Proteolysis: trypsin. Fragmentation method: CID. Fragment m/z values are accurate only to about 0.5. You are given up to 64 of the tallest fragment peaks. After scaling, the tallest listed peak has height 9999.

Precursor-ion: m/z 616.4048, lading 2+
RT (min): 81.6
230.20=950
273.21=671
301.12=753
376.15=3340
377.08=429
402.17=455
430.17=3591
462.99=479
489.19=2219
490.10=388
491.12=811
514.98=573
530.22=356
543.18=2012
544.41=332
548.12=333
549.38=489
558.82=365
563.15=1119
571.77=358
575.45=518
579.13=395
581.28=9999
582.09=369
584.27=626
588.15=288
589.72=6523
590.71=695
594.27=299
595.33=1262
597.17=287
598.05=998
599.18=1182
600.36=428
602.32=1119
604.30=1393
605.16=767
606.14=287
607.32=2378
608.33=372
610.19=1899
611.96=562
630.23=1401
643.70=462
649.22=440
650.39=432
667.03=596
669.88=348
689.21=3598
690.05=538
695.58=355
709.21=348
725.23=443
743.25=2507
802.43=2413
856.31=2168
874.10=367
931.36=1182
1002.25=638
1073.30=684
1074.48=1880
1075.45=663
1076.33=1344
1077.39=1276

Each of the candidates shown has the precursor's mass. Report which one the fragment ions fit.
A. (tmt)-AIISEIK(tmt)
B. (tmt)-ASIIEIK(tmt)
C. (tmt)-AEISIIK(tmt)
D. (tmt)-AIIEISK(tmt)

The answer is C, (tmt)-AEISIIK(tmt).

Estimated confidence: 0.98
Ion assignments: 376.15 = y1 | 489.19 = y2 | 602.32 = y3 | 689.21 = y4 | 802.43 = y5 | 931.36 = y6 | 301.12 = b1 | 430.17 = b2 | 543.18 = b3 | 630.23 = b4 | 743.25 = b5 | 856.31 = b6 | 584.27 = y3-18 | 725.23 = b5-18 | 273.21 = a1 | 607.32 = prec-18^2+ | 377.08 = y1 iso1 | 490.10 = y2 iso1 | 690.05 = y4 iso1